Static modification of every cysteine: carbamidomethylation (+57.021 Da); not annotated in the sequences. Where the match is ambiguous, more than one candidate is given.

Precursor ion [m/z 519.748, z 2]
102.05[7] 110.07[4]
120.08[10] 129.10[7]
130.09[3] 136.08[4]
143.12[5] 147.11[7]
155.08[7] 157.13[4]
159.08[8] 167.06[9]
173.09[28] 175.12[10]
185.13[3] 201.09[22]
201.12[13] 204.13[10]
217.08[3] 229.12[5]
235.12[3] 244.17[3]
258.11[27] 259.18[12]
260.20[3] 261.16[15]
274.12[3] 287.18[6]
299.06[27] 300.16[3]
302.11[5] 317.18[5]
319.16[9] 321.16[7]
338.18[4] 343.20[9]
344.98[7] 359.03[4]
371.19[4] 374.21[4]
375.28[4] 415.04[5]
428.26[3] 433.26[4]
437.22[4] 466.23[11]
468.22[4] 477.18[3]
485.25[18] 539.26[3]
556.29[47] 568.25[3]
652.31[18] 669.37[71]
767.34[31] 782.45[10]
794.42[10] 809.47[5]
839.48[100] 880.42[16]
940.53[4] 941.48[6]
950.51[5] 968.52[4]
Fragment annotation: 120.08 is F immonium | 129.10 is y1-H2O | 130.09 is y1-NH3 | 147.11 is y1 | 159.08 is b2 | 204.13 is y2 | 244.17 is a3 | 319.16 is y3 | 466.23 is y4 | 652.31 is y5 | 767.34 is y6 | 880.42 is y7
Call: SAIDWFDGK, very high
Modified residues: none
Formula: C48H67N11O15
Bonds covered: 7 of 8
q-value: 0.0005
From protein: RRM domain-containing protein (g.10940, A0A1B6ELN6)
Order taken from the database: S1-A2
Apparently also in the isolation window: AEGLLAFYR (2+, m/z 520.28): 175.12 is y1 | 201.09 is b2 | 258.11 is b3 | 338.18 is y2 | 371.19 is b4 | 485.25 is y3 | 556.29 is y4 | 669.37 is y5 | 782.45 is y6 | 839.48 is y7 | 968.52 is y8

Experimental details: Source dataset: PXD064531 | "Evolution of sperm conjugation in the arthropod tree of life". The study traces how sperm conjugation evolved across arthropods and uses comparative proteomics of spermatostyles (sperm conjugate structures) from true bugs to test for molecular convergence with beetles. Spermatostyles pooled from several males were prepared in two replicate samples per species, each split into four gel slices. Experimental condition: organism: Cuerna striata; material: spermatostyles (pooled from several males); extract: SDS-PAGE gel slice, in-gel tryptic digest; fraction: gel slice 3. The enzyme used for digestion was trypsin. The instrument used was Orbitrap Fusion Lumos.